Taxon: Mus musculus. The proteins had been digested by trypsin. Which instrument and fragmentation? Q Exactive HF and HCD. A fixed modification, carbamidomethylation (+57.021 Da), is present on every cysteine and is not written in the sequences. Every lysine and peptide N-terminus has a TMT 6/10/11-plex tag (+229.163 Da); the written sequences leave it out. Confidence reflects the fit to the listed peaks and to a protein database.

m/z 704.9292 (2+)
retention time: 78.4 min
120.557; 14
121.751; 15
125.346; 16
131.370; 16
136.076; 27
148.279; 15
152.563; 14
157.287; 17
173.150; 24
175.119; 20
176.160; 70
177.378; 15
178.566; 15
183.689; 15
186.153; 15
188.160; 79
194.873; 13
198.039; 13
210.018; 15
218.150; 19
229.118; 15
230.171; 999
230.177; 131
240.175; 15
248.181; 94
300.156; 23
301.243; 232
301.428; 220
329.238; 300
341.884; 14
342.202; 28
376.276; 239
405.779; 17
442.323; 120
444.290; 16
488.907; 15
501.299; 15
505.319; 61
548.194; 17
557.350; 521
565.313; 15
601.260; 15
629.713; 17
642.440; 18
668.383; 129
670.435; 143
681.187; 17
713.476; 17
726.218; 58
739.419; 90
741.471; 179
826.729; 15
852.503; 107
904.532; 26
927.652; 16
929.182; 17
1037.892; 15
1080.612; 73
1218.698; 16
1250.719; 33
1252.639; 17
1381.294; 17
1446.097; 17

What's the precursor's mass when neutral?
It is 1407.844 Da, since (m/z − 1.00728) × 2 gives that value.

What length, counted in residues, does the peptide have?
Length: 8 residues.

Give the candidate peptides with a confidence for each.
VLDLAYEK (confidence 99%)

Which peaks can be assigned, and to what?
136.076: Y immonium, 229.118: LD internal, 230.171: cleaved tag, 300.156: DLA internal, 301.243: a1, 329.238: b1, 342.202: LDL internal, 376.276: y1, 442.323: b2, 505.319: y2, 557.350: b3, 642.440: a4, 668.383: y3, 670.435: b4, 713.476: a5, 739.419: y4, 741.471: b5, 852.503: y5, 904.532: b6, 1080.612: y7

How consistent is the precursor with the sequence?
Error +4.2 ppm vs. calculated m/z 704.9262.

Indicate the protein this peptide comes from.
Protein phosphatase 1 regulatory subunit 3E (Ppp1r3e, Q8BRJ4), residues 180 to 187.